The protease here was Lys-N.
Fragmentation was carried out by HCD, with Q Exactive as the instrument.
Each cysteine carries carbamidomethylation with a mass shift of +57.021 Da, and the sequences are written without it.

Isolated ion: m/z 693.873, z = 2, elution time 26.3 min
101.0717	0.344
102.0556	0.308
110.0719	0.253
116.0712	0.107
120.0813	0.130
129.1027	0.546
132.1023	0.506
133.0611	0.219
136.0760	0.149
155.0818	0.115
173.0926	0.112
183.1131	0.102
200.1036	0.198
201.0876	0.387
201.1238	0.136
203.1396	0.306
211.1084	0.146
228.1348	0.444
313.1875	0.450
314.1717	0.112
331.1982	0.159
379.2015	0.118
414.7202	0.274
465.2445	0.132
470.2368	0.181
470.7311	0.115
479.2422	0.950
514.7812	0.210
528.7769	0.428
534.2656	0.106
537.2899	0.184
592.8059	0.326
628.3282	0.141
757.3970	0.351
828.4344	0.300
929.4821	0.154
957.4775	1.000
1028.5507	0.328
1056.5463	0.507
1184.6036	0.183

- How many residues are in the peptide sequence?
  The peptide is 13 residues long.

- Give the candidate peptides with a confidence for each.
  KRASNAEAEVQAL
Posterior probability: 0.99

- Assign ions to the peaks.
  y1+ at 132.1023; y2+ at 203.1396; y3+ at 331.1982; b7+ at 757.3970; b7++ at 379.2015; b8+ at 828.4344; b8++ at 414.7202; b9+ at 957.4775; b9++ at 479.2422; b10+ at 1056.5463; b10++ at 528.7769; b11+ at 1184.6036; b11++ at 592.8059; b12++ at 628.3282; y3-H2O+ at 313.1875; y3-NH3+ at 314.1717; b9-H2O++ at 470.2368; b9-NH3++ at 470.7311; a9+ at 929.4821; a10+ at 1028.5507; AE-CO internal at 173.0926; QA internal at 200.1036; AE internal at 201.0876; VQ internal at 228.1348; immonium Q at 101.0717; immonium E at 102.0556

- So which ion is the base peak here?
  The peak at m/z 957.4775 is b9+: the first 9 residues (KRASNAEAE), charge 1+.

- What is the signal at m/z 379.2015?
  Peak at m/z 379.2015, assigned b7++: the first 7 residues (KRASNAE), charge 2+.